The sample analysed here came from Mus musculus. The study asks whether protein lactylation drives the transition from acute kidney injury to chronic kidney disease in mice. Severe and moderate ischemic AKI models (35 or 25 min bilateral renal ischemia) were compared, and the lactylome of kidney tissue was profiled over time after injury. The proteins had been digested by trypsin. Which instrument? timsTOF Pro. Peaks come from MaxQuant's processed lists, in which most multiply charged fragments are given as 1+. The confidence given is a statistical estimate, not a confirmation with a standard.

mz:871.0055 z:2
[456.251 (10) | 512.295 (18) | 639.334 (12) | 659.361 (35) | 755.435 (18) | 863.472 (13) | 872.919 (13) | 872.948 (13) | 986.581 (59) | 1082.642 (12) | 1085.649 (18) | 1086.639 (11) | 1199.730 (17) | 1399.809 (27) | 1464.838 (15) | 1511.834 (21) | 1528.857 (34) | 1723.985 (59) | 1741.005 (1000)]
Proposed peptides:
1) VLENSLVLK(+86.04)FHTVR | very likely, 85%
2) anything else | long shot, 15%
Modifications: hydroxyisobutyrylation on K9 | Chemical formula: C80H133N21O22 | Theoretical neutral mass: 1739.9934 Da | Share of listed intensity explained: 90% | Backbone bonds with an ion: 7 of 13 | Precursor neutral mass: 1739.996 Da
Peak annotations: 456.251 is b4, 512.295 is y4, 639.334 is b6-NH3, 659.361 is y5, 755.435 is b7, 986.581 is y7, 1082.642 is b9, 1085.649 is y8, 1399.809 is y11, 1511.834 is y12-NH3, 1528.857 is y12, 1741.005 is precursor